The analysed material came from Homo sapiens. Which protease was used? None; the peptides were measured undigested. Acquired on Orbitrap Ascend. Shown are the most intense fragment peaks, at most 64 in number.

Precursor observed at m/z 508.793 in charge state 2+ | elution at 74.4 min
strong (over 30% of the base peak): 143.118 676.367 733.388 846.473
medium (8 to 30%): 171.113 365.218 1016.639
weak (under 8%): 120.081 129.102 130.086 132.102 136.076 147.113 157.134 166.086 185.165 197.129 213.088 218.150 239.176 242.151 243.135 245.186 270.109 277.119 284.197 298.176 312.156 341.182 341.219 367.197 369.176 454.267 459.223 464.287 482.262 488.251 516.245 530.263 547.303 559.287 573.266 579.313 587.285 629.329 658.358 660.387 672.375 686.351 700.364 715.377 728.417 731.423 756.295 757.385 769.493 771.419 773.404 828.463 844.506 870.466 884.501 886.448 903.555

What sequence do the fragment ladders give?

The 2+ precursor at m/z 508.793 corresponds to a neutral mass of 1015.571 Da.

y ladder from the C-terminus, baseline water + proton = 19.018:
y1 147.113: +128.095 = K
y2 218.150: +71.037 = A
y3 365.218: +147.068 = F
y4 464.287: +99.069 = V
y5 579.313: +115.026 = D
y6 676.367: +97.054 = P
y7 733.388: +57.021 = G
y8 846.473: +113.085 = L/I
Final y -> MH+: 170.11 = a gap consistent with A + V, or G + L/I

Reading the b ions from the N-terminus, with a proton (1.007) as the start:
b2 171.113: +170.106 = a gap consistent with A + V, or G + L/I
b3 284.197: +113.084 = L/I
b4 341.219: +57.022 = G
b ion 870.466: +529.247 = a stretch that the mass alone does not identify
Mass difference, last b ion to MH+ minus H2O: 128.10 = K

These singly charged ions give only part of the sequence: {170.106}LGPDVFAK. L is written for L/I.

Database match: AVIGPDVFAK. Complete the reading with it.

AV weighs 170.106, for the gap of 170.106.
Calculated mass 1015.570 Da; observed 1015.571 Da.

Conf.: 0.99
Matched peaks: y8 at 846.473, y7 at 733.388, y6 at 676.367, a2 at 143.118, b2 at 171.113, y3 at 365.218, y4 at 464.287, internal GPD at 270.109, y5 at 579.313, immonium F at 120.081, internal PDV at 312.156, b4 at 341.219, y2 at 218.150, internal GPDV at 369.176, y1-H2O at 129.102, internal PD at 213.088, y1 at 147.113, y7-H2O at 715.377, b3 at 284.197, y8-H2O at 828.463, y1-NH3 at 130.086, internal PDVFA at 530.263, y6-H2O at 658.358, b9 at 870.466, y7²⁺ at 367.197, internal PDVF at 459.223